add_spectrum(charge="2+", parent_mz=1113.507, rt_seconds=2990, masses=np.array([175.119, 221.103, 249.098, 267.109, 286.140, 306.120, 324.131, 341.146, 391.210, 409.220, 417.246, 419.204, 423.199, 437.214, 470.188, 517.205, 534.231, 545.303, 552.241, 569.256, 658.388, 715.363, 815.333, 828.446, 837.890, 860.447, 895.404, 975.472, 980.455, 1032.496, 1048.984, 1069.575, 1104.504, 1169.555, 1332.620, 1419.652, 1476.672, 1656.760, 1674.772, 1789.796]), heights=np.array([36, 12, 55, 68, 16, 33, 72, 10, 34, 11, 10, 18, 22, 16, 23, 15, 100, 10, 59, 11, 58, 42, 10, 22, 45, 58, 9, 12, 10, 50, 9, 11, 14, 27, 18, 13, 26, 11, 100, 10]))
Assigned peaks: {"175.119": "y_1", "417.246": "y_3", "545.303": "y_4", "658.388": "y_5", "860.447": "y_7", "975.472": "y_8", "1032.496": "y_9", "1169.555": "y_10", "1332.620": "y_11", "1419.652": "y_12", "1476.672": "y_13", "1674.772": "y_15", "837.890": "y_15(2+)", "1789.796": "y_16", "895.404": "y_16(2+)", "980.455": "y_18(2+)", "1048.984": "y_19(2+)", "267.109": "b_2", "324.131": "b_3", "437.214": "b_4", "552.241": "b_5", "1656.760": "y_15-H2O", "249.098": "b_2-H2O", "306.120": "b_3-H2O", "419.204": "b_4-H2O", "534.231": "b_5-H2O", "409.220": "a_4", "1104.504": "precursor-H2O(2+)", "286.140": "int GID", "423.199": "int HGID"}
Interpretation: EHGIDPTGSYHGDSDLQLER, very high, 99%
Modified residues: none
Elemental formula: C93H140N28O36
Matched intensity: 84%
Neutral mass: 2224.999 Da
Order not fixed by the main ion series: P6-T7, S14-D15, L18-E19

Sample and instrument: The material is from Homo sapiens. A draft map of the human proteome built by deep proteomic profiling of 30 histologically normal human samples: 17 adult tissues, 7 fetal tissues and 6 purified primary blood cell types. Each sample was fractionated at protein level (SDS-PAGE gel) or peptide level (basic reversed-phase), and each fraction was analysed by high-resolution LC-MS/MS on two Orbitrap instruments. Experimental condition: clinical group: histologically normal; time: fetal; material: brain; extract: basic reversed-phase peptide fractionation; method: basic reversed-phase fractionation, LTQ Orbitrap Elite; fraction: 10. Ions fragmented via HCD.